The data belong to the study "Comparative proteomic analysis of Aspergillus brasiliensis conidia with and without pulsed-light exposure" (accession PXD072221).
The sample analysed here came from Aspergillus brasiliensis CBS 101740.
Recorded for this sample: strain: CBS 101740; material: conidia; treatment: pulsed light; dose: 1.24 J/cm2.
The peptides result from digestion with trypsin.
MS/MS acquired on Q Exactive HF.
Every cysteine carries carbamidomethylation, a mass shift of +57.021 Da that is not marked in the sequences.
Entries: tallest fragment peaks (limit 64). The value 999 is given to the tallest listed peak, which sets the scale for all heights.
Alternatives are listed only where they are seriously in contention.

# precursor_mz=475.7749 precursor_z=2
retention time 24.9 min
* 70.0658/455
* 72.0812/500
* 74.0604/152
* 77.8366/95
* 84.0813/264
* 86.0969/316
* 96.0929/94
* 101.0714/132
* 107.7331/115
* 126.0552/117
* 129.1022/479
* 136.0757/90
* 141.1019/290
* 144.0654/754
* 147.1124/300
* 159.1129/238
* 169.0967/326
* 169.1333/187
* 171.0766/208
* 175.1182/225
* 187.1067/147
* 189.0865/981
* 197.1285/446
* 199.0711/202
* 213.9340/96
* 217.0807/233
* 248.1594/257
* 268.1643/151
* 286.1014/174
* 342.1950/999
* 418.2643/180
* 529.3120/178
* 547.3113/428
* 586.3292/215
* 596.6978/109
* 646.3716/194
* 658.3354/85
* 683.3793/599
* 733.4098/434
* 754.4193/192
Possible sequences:
1) VPAPGPLSGR (prob. 0.99)
Chemical formula: C42H71N13O12; Calculated mass: 949.5345 Da; Intensity explained: 38%; Bonds covered: 5 of 9; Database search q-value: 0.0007; Protein match: NADH-ubiquinone oxidoreductase 24 kDa subunit, mitochondrial (ASPBRDRAFT_47875, A0A1L9U6M5); Residues: 215-224; Neutral mass: 949.535 Da; Stretches of unproven order: V1-P2, P6-G9
Ion assignments:
342.20: y7^2+
683.38: y7
72.08: immonium V
70.07: immonium P
197.13: b2
86.10: immonium L/I
175.12: y1
586.33: y6
754.42: y8
169.13: a2
529.31: y5
268.16: b3
Probably co-isolated: DTSVEGLTK (2+), giving y1 147.11, b2 217.08, y2 248.16, y4 418.26, y5 547.31, y6 646.37, y7 733.41